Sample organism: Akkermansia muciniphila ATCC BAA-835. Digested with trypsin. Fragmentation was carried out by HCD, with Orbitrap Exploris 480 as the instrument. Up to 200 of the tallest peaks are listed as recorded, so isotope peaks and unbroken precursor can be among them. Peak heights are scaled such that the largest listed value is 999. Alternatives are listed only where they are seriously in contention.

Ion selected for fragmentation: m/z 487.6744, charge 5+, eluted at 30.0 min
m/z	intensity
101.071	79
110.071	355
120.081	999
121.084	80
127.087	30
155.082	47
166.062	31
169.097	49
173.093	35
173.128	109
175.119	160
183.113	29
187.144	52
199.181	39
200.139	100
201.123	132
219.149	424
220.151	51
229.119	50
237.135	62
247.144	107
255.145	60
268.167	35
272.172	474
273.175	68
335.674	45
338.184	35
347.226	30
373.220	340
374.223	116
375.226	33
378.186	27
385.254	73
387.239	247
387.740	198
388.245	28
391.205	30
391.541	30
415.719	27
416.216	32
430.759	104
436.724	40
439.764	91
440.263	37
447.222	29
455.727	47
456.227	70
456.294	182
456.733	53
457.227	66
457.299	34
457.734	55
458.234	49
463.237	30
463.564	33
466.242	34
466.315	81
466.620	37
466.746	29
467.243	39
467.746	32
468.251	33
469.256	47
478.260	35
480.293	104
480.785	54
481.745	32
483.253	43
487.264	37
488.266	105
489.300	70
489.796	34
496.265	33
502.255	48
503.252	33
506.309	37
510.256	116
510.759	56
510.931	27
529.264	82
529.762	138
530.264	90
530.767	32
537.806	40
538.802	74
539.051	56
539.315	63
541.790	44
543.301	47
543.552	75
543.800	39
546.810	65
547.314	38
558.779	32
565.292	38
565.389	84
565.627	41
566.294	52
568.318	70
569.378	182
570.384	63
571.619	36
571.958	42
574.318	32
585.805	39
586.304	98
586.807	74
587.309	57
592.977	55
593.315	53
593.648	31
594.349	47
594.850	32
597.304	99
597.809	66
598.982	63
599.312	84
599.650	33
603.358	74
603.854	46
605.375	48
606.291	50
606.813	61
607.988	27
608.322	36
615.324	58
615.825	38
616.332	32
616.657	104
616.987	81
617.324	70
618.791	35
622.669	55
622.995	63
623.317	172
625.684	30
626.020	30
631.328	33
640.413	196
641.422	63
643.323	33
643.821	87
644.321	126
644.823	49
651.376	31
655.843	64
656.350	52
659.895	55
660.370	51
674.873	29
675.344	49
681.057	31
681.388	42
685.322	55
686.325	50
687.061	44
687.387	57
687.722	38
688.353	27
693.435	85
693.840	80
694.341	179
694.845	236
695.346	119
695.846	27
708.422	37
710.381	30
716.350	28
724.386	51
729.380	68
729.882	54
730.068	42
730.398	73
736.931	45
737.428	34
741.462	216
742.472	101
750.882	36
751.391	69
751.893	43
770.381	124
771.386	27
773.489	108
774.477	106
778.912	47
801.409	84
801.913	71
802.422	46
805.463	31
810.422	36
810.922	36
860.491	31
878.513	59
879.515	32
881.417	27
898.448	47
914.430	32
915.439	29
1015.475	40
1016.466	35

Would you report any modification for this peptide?
The answer is no.

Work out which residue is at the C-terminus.
Arginine, written R.

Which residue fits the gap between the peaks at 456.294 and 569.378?
A difference of 113.084 is observed; it matches leucine or isoleucine (L/I), residue mass 113.084.

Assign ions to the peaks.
{"175.12": "y1+", "272.17": "y2+", "385.25": "y3+", "456.29": "y4+", "569.38": "y5+", "640.41": "y6+", "741.46": "y7+", "878.51": "y8+", "439.76": "y8++", "489.30": "y9++", "546.81": "y10++", "603.36": "y11++", "659.90": "y12++", "708.42": "y13++", "736.93": "y14++", "805.46": "y15++", "625.68": "y17+++", "687.06": "y19+++", "730.07": "y20+++", "247.14": "b2+", "447.22": "b4+", "481.75": "b8++", "510.26": "b9++", "558.78": "b10++", "615.32": "b11++", "729.38": "b13++", "778.91": "b14++", "565.29": "b15+++", "598.98": "b16+++", "622.67": "b17+++", "255.15": "y2-NH3+", "430.76": "y8-H2O++", "480.29": "y9-H2O++", "480.79": "y9-NH3++", "537.81": "y10-H2O++", "594.35": "y11-H2O++", "651.38": "y12-NH3++", "860.49": "y16-H2O++", "606.81": "b11-NH3++", "219.15": "a2+", "127.09": "GP-CO internal", "155.08": "GP internal", "173.09": "TA internal", "201.12": "VE-CO internal", "229.12": "VE internal", "237.14": "VH internal", "268.17": "GPL internal", "338.18": "VHT internal", "101.07": "Q immonium", "110.07": "H immonium", "120.08": "F immonium", "121.08": "F immonium isotope", "220.15": "a2+ isotope", "273.18": "y2+ isotope", "440.26": "y8++ isotope", "457.30": "y4+ isotope", "510.76": "b9++ isotope", "547.31": "y10++ isotope", "565.63": "b15+++ isotope", "570.38": "y5+ isotope", "594.85": "y11-H2O++ isotope", "599.31": "b16+++ isotope", "599.65": "b16+++ 2nd isotope", "615.83": "b11++ isotope", "616.33": "b11++ 2nd isotope", "626.02": "y17+++ isotope", "641.42": "y6+ isotope", "729.88": "b13++ isotope", "730.40": "y20+++ isotope", "737.43": "y14++ isotope", "742.47": "y7+ isotope", "879.52": "y8+ isotope"}

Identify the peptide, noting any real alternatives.
FVEALHQHGPLLDVHTALAIPR
Reliability: 0.99

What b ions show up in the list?
b2, b4, b8, b9, b10, b11, b13, b14, b15, b16 and b17.

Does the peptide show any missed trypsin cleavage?
None present.